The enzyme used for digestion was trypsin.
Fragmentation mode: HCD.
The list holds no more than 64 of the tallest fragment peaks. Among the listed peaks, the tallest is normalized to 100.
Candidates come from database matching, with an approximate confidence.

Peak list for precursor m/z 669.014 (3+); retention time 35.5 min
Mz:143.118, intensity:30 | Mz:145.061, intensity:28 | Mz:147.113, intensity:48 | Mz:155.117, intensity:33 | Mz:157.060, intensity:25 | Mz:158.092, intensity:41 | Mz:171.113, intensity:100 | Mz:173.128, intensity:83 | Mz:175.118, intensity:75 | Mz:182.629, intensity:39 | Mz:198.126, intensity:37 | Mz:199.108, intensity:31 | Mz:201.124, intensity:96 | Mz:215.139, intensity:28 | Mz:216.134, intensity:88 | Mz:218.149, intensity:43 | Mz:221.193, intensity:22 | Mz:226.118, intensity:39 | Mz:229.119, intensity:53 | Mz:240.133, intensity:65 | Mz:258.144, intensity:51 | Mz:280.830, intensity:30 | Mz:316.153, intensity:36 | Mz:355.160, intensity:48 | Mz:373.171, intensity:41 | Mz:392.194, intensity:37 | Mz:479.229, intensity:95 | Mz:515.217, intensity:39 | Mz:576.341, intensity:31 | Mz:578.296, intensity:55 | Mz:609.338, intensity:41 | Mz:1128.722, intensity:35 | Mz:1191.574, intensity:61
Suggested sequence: LGSLDLSKPTSNDVVSC(+71.04)AK
Probability: 40%
Alternative assignments: none
Observed mass: 2004.020 Da
Peaks accounted for: a2 at 143.118, internal GS at 145.061, y1 at 147.113, b2 at 171.113, internal SK-18 at 198.126, internal PT at 199.108, y2-17 at 201.124, internal SK at 216.134, y2 at 218.149, internal LD at 229.119, b3-18 at 240.133, b3 at 258.144, internal SLD at 316.153, internal GSLD at 373.171, y3 at 392.194, y4 at 479.229, y5 at 578.296, y11 at 1191.574